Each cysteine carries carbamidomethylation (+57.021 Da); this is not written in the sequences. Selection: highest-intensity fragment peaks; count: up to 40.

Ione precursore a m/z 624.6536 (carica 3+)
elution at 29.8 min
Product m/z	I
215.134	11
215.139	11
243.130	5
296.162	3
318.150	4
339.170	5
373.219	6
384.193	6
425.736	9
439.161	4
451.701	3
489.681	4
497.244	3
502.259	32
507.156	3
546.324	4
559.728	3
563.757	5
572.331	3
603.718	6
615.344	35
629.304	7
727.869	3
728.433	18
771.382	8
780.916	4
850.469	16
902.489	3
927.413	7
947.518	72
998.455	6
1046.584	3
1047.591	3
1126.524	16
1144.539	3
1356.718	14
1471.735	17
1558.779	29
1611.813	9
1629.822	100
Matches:
1. EIASDDRTGAQLLETPR	99%
PTMs: none; Error: +0.3 ppm; Matched intensity: 66%; Source protein: Arginine--tRNA ligase (argS, B8H4W0); Protein positions: 98-114; Organism: Caulobacter vibrioides; Neutral mass: 1870.939 Da
Peak labels: y3+ 373.219; y4+ 502.259; y5+ 615.344; y6+ 728.433; y12+ 1356.718; y13+ 1471.735; y14+ 1558.779; y15+ 1629.822; b2+ 243.130; b12++ 629.304; y13-NH3++ 727.869; y14-NH3++ 771.382; y15-H2O+ 1611.813; b3-H2O+ 296.162; b9-H2O+ 927.413; b10-H2O+ 998.455; b11-H2O+ 1126.524; b11-H2O++ 563.757; a2+ 215.139

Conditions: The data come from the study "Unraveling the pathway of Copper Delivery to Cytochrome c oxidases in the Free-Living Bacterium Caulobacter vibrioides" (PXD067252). The sample comes from Caulobacter vibrioides NA1000. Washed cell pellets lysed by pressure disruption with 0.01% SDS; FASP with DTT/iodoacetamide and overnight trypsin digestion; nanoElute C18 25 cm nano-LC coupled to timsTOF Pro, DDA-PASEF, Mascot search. Experimental condition: strain: NA1000; material: whole cells. Enzyme used for proteolysis: trypsin. Instrument used: timsTOF Pro.